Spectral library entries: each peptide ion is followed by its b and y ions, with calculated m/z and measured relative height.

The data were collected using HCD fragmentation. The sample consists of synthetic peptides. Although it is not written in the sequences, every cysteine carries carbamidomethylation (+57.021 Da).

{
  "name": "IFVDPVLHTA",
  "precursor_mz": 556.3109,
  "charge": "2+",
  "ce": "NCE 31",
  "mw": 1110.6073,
  "mz": [261.160, 319.187, 328.162, 441.246, 637.367, 752.394, 851.462, 998.531],
  "rel": [1.000, 0.090, 0.420, 0.240, 0.980, 0.440, 0.630, 0.220],
  "assignment": ["b2", "y6 2+", "y3", "y4", "y6", "y7", "y8", "y9"]
}

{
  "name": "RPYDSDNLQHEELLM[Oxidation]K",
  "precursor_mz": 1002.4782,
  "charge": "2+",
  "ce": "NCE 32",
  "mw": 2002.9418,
  "mz": [147.113, 254.161, 294.148, 407.232, 481.222, 520.316, 532.251, 613.781, 649.359, 678.302, 734.310, 742.824, 778.401, 799.366, 848.353, 855.908, 915.460, 929.425, 1043.519, 1089.496, 1226.555, 1270.646, 1355.597, 1472.705, 1484.640, 1597.724, 1710.808],
  "rel": [0.020, 0.070, 0.170, 0.090, 0.020, 0.070, 0.230, 0.140, 0.060, 0.310, 0.340, 1.000, 0.050, 0.890, 0.040, 0.390, 0.080, 0.170, 0.020, 0.250, 0.130, 0.060, 0.100, 0.040, 0.120, 0.070, 0.080],
  "assignment": ["y1", "b2", "y2", "y3", "b8 2+", "y4", "b4", "b10 2+", "y5", "b11 2+", "b6", "b12 2+", "y6", "b13 2+", "b7", "b14 2+", "y7", "b15 2+", "y8", "b9", "b10", "y10", "b11", "y12", "b12", "b13", "b14"]
}

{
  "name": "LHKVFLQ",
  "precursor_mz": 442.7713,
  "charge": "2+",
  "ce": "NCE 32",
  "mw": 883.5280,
  "mz": [147.076, 251.150, 260.160, 313.195, 369.737, 379.245, 386.229, 407.229, 478.314, 506.297, 625.382, 634.392, 738.466, 771.451],
  "rel": [1.000, 0.480, 0.160, 0.060, 0.030, 0.100, 0.480, 0.040, 0.170, 0.030, 0.320, 0.220, 0.070, 0.080],
  "assignment": ["y1", "b2", "y2", "b5 2+", "b6 2+", "b3", "y6 2+", "y3", "b4", "y4", "b5", "y5", "b6", "y6"]
}

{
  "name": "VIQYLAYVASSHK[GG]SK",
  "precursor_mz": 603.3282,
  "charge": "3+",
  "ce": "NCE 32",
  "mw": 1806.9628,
  "mz": [147.113, 213.160, 341.218, 429.725, 476.283, 479.259, 560.791, 596.309, 613.342, 652.852, 700.374, 734.383, 787.406, 798.412, 858.443, 957.511, 1120.575, 1191.612, 1304.696],
  "rel": [0.210, 0.420, 0.280, 0.100, 0.320, 0.150, 0.240, 0.230, 0.200, 0.250, 0.320, 0.200, 0.540, 0.240, 1.000, 0.470, 0.360, 0.420, 0.170],
  "assignment": ["y1", "b2", "b3", "y7 2+", "y3", "y8 2+", "y9 2+", "y10 2+", "y4", "y11 2+", "y5", "y12 2+", "y6", "y13 2+", "y7", "y8", "y9", "y10", "y11"]
}

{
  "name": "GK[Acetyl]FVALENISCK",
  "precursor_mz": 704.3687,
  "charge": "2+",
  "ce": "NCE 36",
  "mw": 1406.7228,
  "mz": [147.113, 228.134, 307.143, 375.203, 394.175, 474.271, 507.260, 545.308, 621.302, 750.345, 787.435, 863.429, 934.466, 1033.535, 1180.603],
  "rel": [0.060, 1.000, 0.180, 0.390, 0.390, 0.030, 0.120, 0.020, 0.180, 0.160, 0.020, 0.160, 0.310, 0.150, 0.120],
  "assignment": ["y1", "b2", "y2", "b3", "y3", "b4", "y4", "b5", "y5", "y6", "b7", "y7", "y8", "y9", "y10"]
}

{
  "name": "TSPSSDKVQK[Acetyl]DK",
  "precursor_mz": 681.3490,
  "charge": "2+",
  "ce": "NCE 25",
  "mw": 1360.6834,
  "mz": [147.113, 189.087, 262.140, 432.245, 560.304, 575.231, 587.309, 630.825, 787.467, 802.394, 902.494, 930.453, 989.526, 1076.558, 1100.558, 1173.611, 1215.585],
  "rel": [0.030, 0.040, 0.020, 0.020, 0.020, 0.010, 1.000, 0.090, 0.030, 0.020, 0.010, 0.020, 0.020, 0.020, 0.010, 0.070, 0.020],
  "assignment": ["y1", "b2", "y2", "y3", "y4", "b6", "y10 2+", "y11 2+", "y6", "b8", "y7", "b9", "y8", "y9", "b10", "y10", "b11"]
}

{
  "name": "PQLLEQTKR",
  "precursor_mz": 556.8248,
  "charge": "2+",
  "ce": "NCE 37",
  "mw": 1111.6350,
  "mz": [175.119, 226.119, 303.214, 339.203, 387.727, 404.262, 444.269, 452.287, 508.298, 532.320, 661.363, 774.447, 887.531, 1015.589],
  "rel": [0.350, 0.990, 0.060, 0.250, 0.030, 0.080, 0.020, 0.020, 0.020, 0.250, 0.410, 0.670, 1.000, 0.290],
  "assignment": ["y1", "b2", "y2", "b3", "y6 2+", "y3", "y7 2+", "b4", "y8 2+", "y4", "y5", "y6", "y7", "y8"]
}

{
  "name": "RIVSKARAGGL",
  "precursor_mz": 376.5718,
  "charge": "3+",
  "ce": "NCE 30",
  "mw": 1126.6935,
  "mz": [132.102, 189.123, 270.192, 292.698, 317.182, 336.711, 369.261, 380.227, 406.267, 441.785, 456.293, 470.296, 473.283, 498.807, 544.320, 584.388, 672.415, 759.447],
  "rel": [0.190, 0.090, 0.380, 0.020, 0.030, 0.050, 0.330, 0.060, 0.070, 0.030, 0.370, 0.200, 0.110, 0.900, 1.000, 0.050, 0.150, 0.150],
  "assignment": ["y1", "y2", "b2", "b5 2+", "y4", "y7 2+", "b3", "y8 2+", "b7 2+", "b8 2+", "b4", "b9 2+", "y5", "b10 2+", "y6", "b5", "y7", "y8"]
}

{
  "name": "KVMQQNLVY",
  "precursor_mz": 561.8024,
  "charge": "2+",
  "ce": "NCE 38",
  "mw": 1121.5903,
  "mz": [182.081, 228.171, 244.138, 281.150, 308.168, 359.211, 365.189, 421.731, 487.270, 615.328, 729.371, 842.455, 941.524],
  "rel": [0.820, 0.110, 0.030, 0.180, 0.080, 0.250, 0.130, 0.100, 0.200, 0.450, 1.000, 0.500, 0.060],
  "assignment": ["y1", "b2", "b4 2+", "y2", "b5 2+", "b3", "b6 2+", "b7 2+", "b4", "b5", "b6", "b7", "b8"]
}

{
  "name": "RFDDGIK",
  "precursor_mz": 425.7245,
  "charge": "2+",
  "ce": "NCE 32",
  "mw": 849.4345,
  "mz": [147.113, 260.197, 304.177, 317.218, 419.204, 432.245, 534.231, 591.252, 704.336],
  "rel": [0.520, 0.050, 0.050, 0.190, 0.240, 0.070, 0.540, 1.000, 0.290],
  "assignment": ["y1", "y2", "b2", "y3", "b3", "y4", "b4", "b5", "b6"]
}

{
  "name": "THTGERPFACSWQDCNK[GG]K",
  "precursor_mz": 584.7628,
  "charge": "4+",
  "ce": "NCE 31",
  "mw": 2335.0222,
  "mz": [147.113, 239.114, 340.162, 341.667, 389.251, 389.679, 453.709, 463.728, 477.547, 499.246, 503.294, 520.233, 546.748, 579.261, 622.777, 647.289, 663.324, 682.327, 715.817, 778.351, 779.846, 837.360, 906.410, 997.485, 1244.548],
  "rel": [0.220, 0.950, 0.140, 0.040, 0.150, 0.070, 0.070, 0.070, 0.050, 0.220, 0.220, 0.040, 0.040, 0.720, 0.900, 0.060, 0.480, 0.040, 0.250, 1.000, 0.080, 0.090, 0.340, 0.050, 0.070],
  "assignment": ["y1", "b2", "b3", "b6 2+", "y2", "y5 2+", "y6 2+", "b8 2+", "b12 3+", "b9 2+", "y3", "b13 3+", "y7 2+", "b10 2+", "b11 2+", "y14 3+", "y4", "b6", "b12 2+", "y5", "b13 2+", "b14 2+", "y6", "b9", "b11"]
}

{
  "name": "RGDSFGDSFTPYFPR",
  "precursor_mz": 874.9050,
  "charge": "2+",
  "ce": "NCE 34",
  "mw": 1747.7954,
  "mz": [175.119, 214.130, 272.172, 329.157, 416.189, 419.240, 535.731, 582.303, 620.279, 679.356, 735.306, 780.404, 822.338, 927.472, 969.406, 1014.504, 1070.454, 1129.531, 1186.553, 1330.570, 1333.621, 1420.653, 1477.638, 1535.680, 1592.702],
  "rel": [0.300, 0.050, 0.340, 0.720, 0.050, 0.100, 0.120, 0.030, 0.080, 0.300, 0.940, 0.090, 0.100, 0.090, 0.120, 1.000, 0.340, 0.050, 0.150, 0.160, 0.110, 0.390, 0.140, 0.080, 0.140],
  "assignment": ["y1", "b2", "y2", "b3", "b4", "y3", "b10 2+", "y4", "b6", "y5", "b7", "y6", "b8", "y7", "b9", "y8", "b10", "y9", "y10", "b12", "y11", "y12", "b13", "y13", "y14"]
}

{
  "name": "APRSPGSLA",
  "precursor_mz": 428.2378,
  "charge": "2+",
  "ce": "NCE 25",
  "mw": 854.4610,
  "mz": [203.139, 283.656, 290.171, 325.198, 327.172, 383.714, 392.719, 412.230, 444.245, 566.305, 653.337, 687.378, 766.421, 784.431],
  "rel": [0.220, 0.010, 0.010, 0.040, 0.190, 0.390, 0.070, 0.040, 0.020, 0.100, 1.000, 0.030, 0.180, 0.020],
  "assignment": ["y2", "b6 2+", "y3", "b3", "b7 2+", "b8 2+", "y8 2+", "b4", "y5", "b6", "b7", "y7", "b8", "y8"]
}